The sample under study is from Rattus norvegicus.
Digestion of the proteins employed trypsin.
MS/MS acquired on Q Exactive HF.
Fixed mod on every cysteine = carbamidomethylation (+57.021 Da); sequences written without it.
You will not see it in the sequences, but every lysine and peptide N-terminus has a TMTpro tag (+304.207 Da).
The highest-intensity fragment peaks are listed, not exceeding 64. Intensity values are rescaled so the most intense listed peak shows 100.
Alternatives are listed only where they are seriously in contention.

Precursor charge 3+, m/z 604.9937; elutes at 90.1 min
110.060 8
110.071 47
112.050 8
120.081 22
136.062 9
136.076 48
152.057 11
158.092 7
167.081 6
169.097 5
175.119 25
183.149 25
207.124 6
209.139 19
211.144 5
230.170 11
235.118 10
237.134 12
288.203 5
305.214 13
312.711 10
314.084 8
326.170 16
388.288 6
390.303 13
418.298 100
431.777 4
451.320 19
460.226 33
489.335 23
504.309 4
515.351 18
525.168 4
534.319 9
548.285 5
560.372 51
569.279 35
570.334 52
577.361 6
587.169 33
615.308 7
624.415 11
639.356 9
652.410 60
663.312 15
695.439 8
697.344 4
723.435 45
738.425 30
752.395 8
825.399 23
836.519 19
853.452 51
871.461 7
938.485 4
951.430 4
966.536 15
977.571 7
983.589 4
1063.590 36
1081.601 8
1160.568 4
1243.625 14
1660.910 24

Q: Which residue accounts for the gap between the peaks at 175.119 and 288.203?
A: The spacing comes out at 113.084. That corresponds to leucine or isoleucine (L/I), residue mass 113.084.

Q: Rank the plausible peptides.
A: LPHPLDVS[+79.9663]PGQIR
Confidence: high, 99%

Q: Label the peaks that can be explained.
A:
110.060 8 unknown
110.071 47 immonium H
112.050 8 unknown
120.081 22 unknown
136.062 9 unknown
136.076 48 unknown
152.057 11 unknown
158.092 7 y1-NH3
167.081 6 unknown
169.097 5 unknown
175.119 25 y1
183.149 25 internal PL-CO
207.124 6 internal PH-CO
209.139 19 unknown
211.144 5 internal PL
230.170 11 unknown
235.118 10 internal PH
237.134 12 unknown
288.203 5 y2
305.214 13 whole tag
312.711 10 unknown
314.084 8 unknown
326.170 16 internal PLD
388.288 6 unknown
390.303 13 a1
418.298 100 b1
431.777 4 b5^2
451.320 19 unknown
460.226 33 unknown
489.335 23 unknown
504.309 4 unknown
515.351 18 b2
525.168 4 unknown
534.319 9 unknown
548.285 5 unknown
560.372 51 unknown
569.279 35 unknown
570.334 52 y5
577.361 6 unknown
587.169 33 unknown
615.308 7 unknown
624.415 11 a3
639.356 9 y6-H3PO4
652.410 60 b3
663.312 15 unknown
695.439 8 unknown
697.344 4 unknown
723.435 45 unknown
738.425 30 y7-H3PO4
752.395 8 unknown
825.399 23 unknown
836.519 19 unknown
853.452 51 y8-H3PO4
871.461 7 unknown
938.485 4 unknown
951.430 4 y8
966.536 15 y9-H3PO4
977.571 7 b6
983.589 4 unknown
1063.590 36 y10-H3PO4
1081.601 8 unknown
1160.568 4 unknown
1243.625 14 unknown
1660.910 24 unknown

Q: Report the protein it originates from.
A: Tyrosine-protein phosphatase non-receptor type 13 (Ptpn13, G3V9S3), residues 1709 to 1721.

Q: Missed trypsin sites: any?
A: No, none.

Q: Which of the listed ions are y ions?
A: y1, y2, y5 and y8.